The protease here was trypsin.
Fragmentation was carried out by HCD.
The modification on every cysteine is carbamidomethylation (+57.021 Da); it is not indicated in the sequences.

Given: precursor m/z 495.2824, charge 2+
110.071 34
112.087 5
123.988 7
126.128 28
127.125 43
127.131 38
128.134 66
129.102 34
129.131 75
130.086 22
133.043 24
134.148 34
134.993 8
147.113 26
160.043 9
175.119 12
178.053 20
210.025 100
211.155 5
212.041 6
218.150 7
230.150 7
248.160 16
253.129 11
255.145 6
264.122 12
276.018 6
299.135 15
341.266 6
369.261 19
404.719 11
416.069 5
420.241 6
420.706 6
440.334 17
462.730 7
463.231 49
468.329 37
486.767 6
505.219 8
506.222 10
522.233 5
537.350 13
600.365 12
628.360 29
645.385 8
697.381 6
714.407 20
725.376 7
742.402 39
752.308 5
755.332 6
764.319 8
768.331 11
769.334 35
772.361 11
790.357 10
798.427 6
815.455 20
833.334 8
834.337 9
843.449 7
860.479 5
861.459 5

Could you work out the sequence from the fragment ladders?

With m/z 495.2824 and charge 2+, the precursor has a neutral mass of 988.550 Da.

y series, C-terminal end first, starting from the mass of water plus a proton (19.018):
y1 147.113: +128.095 = K
y2 248.160: +101.047 = T
y4 522.233: +274.073 = maybe C(+57.02) + N; order not shown
What is left from the last y ion to MH+: 467.32 = a stretch that the mass alone does not identify

b ladder from the N-terminus, baseline proton = 1.007:
b? 369.261: +368.254 = a stretch that the mass alone does not identify
b? 468.329: +99.068 = V
b? 628.360: +160.031 = C(+57.02)
b? 742.402: +114.042 = N
b? 843.449: +101.047 = T
Interval from the last b ion to the full peptide (MH+ less H2O): 128.10 = K

These steps get as far as [gap 368.254]VCNTK, leaving the gaps open.

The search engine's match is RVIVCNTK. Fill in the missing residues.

368.254: RVI, 368.254 by calculation
Its calculated mass is 988.549 Da, and the precursor gives 988.550.

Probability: 99%
Peak assignments:
112.087	immonium R-NH3
129.102	y(1)-H2O
130.086	y(1)-NH3
133.043	immonium C(cam)
147.113	y(1)
230.150	y(2)-H2O
248.160	y(2)
341.266	a(3)
369.261	b(3)
440.334	a(4)
468.329	b(4)
486.767	prec-NH3^2
522.233	y(4)
600.365	a(5)
628.360	b(5)
714.407	a(6)
725.376	b(6)-NH3
742.402	b(6)
815.455	a(7)
843.449	b(7)